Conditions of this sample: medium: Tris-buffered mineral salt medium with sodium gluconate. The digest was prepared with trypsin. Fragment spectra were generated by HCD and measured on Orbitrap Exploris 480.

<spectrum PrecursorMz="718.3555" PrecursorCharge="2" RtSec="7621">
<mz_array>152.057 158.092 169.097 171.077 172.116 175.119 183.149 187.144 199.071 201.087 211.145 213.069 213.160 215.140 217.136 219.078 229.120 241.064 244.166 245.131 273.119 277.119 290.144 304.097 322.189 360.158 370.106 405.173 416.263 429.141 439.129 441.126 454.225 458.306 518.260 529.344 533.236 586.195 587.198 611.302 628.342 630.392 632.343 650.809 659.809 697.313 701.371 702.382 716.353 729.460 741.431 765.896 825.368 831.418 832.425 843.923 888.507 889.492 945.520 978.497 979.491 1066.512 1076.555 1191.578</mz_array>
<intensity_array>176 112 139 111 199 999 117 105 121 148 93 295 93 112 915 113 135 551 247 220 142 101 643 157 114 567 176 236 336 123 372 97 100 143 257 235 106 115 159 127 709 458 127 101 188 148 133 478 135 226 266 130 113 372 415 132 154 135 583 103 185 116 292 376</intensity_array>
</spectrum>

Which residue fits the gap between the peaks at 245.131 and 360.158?
Gap: 115.027 | Match: aspartate (D) | Residue mass: 115.027

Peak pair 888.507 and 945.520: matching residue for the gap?
They sit 57.013 apart, and that matches glycine (G) (residue mass 57.021).

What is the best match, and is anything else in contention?
MLDMGFLPDLQR [very strong]

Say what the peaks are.
175.119 y1, 416.263 y3, 628.342 y5, 741.431 y6, 888.507 y7, 945.520 y8, 1076.555 y9, 1191.578 y10, 245.131 b2, 360.158 b3, 158.092 y1-17, 217.136 a2, 304.097 int(DMG)

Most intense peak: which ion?
m/z 175.119 represents y1, namely the last residue (R), charge 1+.

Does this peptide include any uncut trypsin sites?
No missed cleavages.